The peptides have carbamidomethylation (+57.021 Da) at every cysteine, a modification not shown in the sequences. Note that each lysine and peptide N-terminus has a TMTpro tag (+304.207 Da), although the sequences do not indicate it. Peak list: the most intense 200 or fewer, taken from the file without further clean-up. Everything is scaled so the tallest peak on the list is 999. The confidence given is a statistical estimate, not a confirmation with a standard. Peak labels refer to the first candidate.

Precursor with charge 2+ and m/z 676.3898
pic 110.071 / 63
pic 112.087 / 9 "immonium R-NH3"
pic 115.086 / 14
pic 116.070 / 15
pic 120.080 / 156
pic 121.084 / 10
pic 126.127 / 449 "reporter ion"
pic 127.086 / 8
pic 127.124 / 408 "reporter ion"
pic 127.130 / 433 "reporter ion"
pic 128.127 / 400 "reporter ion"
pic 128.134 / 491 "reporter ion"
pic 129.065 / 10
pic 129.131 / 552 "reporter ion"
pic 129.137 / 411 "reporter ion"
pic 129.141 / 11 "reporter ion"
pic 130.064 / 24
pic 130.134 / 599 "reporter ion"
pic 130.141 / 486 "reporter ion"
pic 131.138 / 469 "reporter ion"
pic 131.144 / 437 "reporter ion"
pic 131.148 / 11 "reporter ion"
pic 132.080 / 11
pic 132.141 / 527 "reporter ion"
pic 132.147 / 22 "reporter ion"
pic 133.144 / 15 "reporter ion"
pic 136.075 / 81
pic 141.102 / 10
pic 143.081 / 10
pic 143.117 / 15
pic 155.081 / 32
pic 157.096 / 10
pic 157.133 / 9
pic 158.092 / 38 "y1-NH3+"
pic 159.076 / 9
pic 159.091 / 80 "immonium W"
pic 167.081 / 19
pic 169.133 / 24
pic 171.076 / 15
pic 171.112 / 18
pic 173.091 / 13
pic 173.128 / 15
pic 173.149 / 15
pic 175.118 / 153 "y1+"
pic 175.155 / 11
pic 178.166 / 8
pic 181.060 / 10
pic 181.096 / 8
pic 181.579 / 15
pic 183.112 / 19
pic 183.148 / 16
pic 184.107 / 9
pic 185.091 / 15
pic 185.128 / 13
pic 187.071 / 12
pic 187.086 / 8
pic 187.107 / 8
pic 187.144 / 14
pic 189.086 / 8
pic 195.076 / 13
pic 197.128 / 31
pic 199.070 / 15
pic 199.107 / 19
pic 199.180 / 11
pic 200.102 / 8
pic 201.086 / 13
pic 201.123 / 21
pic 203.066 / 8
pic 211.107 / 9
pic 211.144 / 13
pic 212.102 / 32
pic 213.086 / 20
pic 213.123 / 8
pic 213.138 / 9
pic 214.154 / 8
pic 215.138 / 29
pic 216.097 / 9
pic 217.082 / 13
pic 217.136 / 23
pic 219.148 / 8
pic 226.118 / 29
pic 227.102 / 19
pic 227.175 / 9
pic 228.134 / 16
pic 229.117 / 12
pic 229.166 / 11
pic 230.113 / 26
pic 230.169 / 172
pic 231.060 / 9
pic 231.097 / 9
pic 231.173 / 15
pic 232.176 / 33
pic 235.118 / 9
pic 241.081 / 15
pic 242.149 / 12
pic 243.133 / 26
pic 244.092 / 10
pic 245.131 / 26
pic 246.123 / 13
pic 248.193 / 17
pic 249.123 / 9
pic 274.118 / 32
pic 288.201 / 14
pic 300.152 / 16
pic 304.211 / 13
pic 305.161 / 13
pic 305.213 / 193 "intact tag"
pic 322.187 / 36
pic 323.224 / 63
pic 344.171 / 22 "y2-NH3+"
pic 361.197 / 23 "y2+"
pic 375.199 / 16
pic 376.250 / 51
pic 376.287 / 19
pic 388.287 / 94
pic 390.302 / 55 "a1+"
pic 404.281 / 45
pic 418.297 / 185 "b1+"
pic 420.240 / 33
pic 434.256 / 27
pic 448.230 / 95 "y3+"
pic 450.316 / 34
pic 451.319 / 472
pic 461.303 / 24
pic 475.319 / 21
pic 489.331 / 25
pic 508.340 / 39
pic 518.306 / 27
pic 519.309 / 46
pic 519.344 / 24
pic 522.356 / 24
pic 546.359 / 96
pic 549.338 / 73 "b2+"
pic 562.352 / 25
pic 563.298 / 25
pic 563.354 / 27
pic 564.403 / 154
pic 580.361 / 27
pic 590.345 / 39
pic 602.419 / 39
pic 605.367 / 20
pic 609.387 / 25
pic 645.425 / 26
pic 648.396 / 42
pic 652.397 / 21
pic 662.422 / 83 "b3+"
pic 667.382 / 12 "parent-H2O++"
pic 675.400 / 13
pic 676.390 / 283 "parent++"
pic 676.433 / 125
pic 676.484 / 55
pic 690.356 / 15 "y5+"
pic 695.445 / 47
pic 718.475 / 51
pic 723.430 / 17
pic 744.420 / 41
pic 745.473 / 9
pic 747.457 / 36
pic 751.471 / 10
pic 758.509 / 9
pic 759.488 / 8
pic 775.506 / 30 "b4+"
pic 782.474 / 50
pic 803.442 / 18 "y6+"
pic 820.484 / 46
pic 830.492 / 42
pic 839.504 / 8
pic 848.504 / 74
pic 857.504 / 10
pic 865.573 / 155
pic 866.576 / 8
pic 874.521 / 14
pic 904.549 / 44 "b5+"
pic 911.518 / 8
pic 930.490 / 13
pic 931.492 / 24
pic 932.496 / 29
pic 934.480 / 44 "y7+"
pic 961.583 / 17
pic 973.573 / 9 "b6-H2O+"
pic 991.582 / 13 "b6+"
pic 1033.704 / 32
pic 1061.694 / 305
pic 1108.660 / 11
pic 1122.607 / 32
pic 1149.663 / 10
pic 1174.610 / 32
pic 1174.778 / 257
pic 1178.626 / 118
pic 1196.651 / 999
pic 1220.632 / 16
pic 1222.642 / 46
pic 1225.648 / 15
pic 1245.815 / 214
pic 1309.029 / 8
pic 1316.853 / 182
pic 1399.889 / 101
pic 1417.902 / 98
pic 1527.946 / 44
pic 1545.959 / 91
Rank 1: LMLLESWR
Confidence: probable
Calculated mass: 1350.7654 Da
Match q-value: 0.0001
From protein: Crooked neck-like protein 1 (Crnkl1, P63154)
Location: 591-598
Protein's organism: Mus musculus
Stretches of unproven order: none
Probably mixed in: LTLDTIFVPNTGK, 3+, precursor 676.41. Ions: y1+ 451.319, y2+ 508.340, b2+ 519.344, y3+ 609.387, y4+ 723.430, b4+ 747.457, y5+ 820.484, b5+ 848.504, b6+ 961.583, b7+ 1108.660

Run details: Source species: Mus musculus. Experimental condition: material: chondrocytes; extract: total protein (unenriched); fraction: 10. Digest: trypsin. The peptides were measured on Orbitrap Fusion Lumos.